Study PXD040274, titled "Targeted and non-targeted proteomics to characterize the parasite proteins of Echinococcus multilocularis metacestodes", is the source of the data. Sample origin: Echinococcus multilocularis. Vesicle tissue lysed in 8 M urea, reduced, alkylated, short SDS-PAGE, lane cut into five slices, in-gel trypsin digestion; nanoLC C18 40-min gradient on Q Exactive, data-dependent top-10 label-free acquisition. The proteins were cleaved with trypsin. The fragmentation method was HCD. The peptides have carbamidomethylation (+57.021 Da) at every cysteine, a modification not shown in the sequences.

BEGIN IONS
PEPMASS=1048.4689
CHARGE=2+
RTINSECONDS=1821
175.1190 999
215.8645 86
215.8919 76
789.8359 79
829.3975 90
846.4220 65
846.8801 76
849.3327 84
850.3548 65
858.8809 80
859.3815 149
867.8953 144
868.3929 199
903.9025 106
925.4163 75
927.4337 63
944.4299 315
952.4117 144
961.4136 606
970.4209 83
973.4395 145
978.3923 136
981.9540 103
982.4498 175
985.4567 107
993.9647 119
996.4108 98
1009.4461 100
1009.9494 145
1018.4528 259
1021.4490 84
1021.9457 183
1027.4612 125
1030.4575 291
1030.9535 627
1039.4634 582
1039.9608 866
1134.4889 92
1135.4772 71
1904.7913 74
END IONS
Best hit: DLDESLRDRFPGCMNDR (good)
Modified residues: only the fixed ones
Elemental formula: C84H134N28O31S2
Bonds covered: 7 of 16
Order taken from the database: D1-R7, P11-M14
Fragment annotation:
175.12,y1
849.33,y7
996.41,y8
829.40,b7
944.43,b8
846.88,b14^2+
903.90,b15^2+
961.41,b16^2+
978.39,y8-H2O
1134.49,y9-H2O
1135.48,y9-NH3
867.90,y14-H2O^2+
868.39,y14-NH3^2+
925.42,y15-H2O^2+
981.95,y16-H2O^2+
982.45,y16-NH3^2+
1904.79,b16-NH3
952.41,b16-H2O^2+
1039.46,parent-H2O^2+
1039.96,parent-NH3^2+